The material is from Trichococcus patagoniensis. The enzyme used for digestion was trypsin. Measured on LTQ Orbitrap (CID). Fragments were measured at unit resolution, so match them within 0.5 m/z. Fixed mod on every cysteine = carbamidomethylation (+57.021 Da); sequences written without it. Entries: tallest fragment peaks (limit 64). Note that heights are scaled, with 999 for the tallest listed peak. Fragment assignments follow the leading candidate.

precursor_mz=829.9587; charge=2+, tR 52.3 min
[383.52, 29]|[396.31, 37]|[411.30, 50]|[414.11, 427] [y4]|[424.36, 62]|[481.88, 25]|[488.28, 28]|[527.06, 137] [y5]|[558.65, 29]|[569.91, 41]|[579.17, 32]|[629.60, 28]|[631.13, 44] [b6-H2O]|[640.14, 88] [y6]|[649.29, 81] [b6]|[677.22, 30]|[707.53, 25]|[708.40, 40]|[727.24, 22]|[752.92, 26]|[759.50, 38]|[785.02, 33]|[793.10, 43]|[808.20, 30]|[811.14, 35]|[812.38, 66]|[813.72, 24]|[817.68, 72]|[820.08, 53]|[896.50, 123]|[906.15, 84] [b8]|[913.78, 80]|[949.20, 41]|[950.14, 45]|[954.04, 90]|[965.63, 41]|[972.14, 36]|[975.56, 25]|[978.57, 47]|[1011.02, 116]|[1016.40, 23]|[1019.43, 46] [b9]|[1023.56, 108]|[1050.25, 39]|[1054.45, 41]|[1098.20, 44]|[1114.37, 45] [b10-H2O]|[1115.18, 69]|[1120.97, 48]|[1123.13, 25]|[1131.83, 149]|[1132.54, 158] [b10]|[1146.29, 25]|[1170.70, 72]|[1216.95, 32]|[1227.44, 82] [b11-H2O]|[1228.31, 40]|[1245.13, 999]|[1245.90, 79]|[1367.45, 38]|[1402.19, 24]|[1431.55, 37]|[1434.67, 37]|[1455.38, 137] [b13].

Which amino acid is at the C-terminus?
K = lysine.

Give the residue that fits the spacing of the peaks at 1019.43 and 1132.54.
Peak-to-peak difference 113.11; matches leucine or isoleucine (L/I), residue mass 113.08.

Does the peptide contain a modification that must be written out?
No, nothing to report.

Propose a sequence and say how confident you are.
FSGEDLEQLLIPIGK
Est. probability: 99%

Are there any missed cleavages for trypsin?
No missed sites.

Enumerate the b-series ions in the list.
b6, b8, b9, b10 and b13.

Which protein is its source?
V/A-type H+-transporting ATPase subunit C (C8U37_101252, A0A2T5IRG5), residues 105 to 119.